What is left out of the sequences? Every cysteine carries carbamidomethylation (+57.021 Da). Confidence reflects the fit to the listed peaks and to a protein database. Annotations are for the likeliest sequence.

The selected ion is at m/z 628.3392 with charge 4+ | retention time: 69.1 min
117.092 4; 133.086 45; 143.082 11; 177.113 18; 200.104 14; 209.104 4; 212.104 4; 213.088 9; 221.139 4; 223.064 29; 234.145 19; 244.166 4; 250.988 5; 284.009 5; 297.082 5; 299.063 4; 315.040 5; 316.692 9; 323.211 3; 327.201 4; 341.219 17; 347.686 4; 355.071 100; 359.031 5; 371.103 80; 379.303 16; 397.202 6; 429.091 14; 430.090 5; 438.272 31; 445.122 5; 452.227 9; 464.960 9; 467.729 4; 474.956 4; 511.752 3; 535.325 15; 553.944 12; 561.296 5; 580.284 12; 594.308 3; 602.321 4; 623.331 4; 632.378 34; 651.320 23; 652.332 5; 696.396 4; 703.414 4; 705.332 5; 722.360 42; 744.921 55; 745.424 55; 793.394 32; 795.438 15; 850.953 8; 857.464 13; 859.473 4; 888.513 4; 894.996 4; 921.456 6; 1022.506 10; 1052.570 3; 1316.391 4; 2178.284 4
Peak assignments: y2 +PK 244.17, y3 +P 341.22, y4 +P 438.27, y5 +P 535.33, y6 +P 632.38, y6²⁺ 316.69, y7 +A 703.41, y14²⁺ 696.40, y15²⁺ +P 744.92, y16²⁺ +T 795.44, y17²⁺ +Q 859.47, y18²⁺ +A 895.00, b5 452.23, b6 +Q 580.28, b7 +A 651.32, b8 +A 722.36, b9 +A 793.39, b9²⁺ 397.20, b10 +Q 921.46, b11 +T 1022.51, b11²⁺ 511.75, y3-H2O 323.21, y17-NH3²⁺ 850.95, b8-NH3 705.33, a7 623.33, y15²⁺ iso1 745.42
Peptide call: GGSHLQAAAQTPPRPGPPSAPPPPPK (firm)
Modified residues: none
Molecular formula: C112H176N34O32
Calculated mass: 2509.3190 Da
Mass error: +3.5 ppm
Intensity explained: 46%
Bonds covered: 14 of 25
Measured neutral mass: 2509.328 Da
Residues whose order the peaks leave open: G1-L5, P13-S19, P25-K26

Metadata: organism=Homo sapiens. Fragmentation = HCD.